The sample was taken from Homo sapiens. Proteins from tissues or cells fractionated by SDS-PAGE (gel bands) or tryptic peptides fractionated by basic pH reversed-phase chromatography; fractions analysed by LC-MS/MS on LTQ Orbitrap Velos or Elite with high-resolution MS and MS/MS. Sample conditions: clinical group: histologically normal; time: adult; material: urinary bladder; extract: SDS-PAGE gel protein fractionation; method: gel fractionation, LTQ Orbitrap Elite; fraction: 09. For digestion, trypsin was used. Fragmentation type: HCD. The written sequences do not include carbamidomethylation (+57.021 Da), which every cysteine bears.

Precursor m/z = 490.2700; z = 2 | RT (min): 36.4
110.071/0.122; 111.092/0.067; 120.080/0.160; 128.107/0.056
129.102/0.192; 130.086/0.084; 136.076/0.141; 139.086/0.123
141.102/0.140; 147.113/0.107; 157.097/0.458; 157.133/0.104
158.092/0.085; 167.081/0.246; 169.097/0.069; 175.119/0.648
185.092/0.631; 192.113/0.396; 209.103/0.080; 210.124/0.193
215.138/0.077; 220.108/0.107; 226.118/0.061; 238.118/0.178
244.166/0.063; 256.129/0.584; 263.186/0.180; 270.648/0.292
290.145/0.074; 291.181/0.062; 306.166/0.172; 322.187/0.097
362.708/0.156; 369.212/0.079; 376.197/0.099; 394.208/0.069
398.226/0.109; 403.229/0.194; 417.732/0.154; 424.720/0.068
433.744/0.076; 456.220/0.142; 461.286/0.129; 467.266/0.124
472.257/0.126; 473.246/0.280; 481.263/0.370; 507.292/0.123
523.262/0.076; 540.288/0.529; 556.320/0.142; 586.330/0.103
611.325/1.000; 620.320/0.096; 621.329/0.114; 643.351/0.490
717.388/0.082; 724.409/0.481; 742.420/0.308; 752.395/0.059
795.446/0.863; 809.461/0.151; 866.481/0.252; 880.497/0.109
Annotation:
175.119: y1 +R
290.145: y2 +D
403.229: y3 +L
540.288: y4 +H
270.648: y4(2+)
611.325: y5 +A
306.166: y5(2+)
724.409: y6 +L
362.708: y6(2+)
795.446: y7 +A
398.226: y7(2+)
866.481: y8 +A
433.744: y8(2+)
185.092: b2 +(ac)-AA
256.129: b3 +A
369.212: b4 +L
158.092: y1-NH3
523.262: y4-NH3
167.081: b2-H2O
238.118: b3-H2O
394.208: b8-H2O(2+)
157.097: a2
481.263: parent-H2O(2+)
209.103: internal AH
322.187: internal LAH
110.071: Imm-H
Proposed sequence: (ac)-AAALAHLDR
Estimated confidence: secure, 99%
Mods: acetylation on the N-terminus
Molecular formula: C42H70N14O13
Matched intensity: 60%